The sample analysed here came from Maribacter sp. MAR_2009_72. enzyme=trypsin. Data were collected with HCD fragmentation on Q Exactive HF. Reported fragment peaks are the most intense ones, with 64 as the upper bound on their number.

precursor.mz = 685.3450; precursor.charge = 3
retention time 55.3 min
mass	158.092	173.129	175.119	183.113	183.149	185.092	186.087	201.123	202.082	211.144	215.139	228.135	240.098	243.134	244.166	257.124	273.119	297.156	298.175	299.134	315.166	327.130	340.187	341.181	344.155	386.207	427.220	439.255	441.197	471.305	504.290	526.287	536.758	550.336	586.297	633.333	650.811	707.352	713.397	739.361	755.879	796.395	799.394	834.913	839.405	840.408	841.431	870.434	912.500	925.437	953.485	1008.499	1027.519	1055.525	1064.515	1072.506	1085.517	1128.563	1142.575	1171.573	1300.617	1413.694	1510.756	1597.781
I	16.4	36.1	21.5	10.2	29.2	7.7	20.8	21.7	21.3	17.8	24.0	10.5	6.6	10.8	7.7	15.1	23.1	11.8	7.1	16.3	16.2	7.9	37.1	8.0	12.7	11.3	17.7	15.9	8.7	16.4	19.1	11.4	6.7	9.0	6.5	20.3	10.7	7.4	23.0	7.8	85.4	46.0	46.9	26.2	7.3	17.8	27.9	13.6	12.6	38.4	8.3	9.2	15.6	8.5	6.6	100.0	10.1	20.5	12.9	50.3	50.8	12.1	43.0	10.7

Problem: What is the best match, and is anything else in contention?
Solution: LSNAASPIEVFEYESNKR - 99%

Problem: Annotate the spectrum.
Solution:
158.092: y(1)-NH3
173.129: a(2)
175.119: y(1)
183.113: b(2)-H2O
183.149: int(PI-CO)
185.092: int(SP)
186.087: int(NA)
201.123: b(2)
202.082: int(SN)
211.144: int(PI)
257.124: int(NAA)
273.119: int(SNA)
297.156: b(3)-H2O
298.175: int(SPI)
315.166: b(3)
340.187: int(PIE)
344.155: int(SNAA)
386.207: b(4)
427.220: int(SPIE)
439.255: int(PIEV)
504.290: y(4)
536.758: y(8)^2
633.333: y(5)
650.811: y(10)^2
707.352: y(11)^2
755.879: y(12)^2
796.395: y(6)
799.394: y(13)^2
834.913: y(14)^2
870.434: y(15)^2
925.437: y(7)
1072.506: y(8)
1171.573: y(9)
1300.617: y(10)
1413.694: y(11)
1510.756: y(12)
1597.781: y(13)
Further peaks fit a co-eluting peptide: ELTDAQYYVLR, charge 2, m/z 685.85; its peaks: b(2) 243.134, y(4) 550.336, y(5) 713.397, y(7) 912.500, y(8) 1027.519, y(9) 1128.563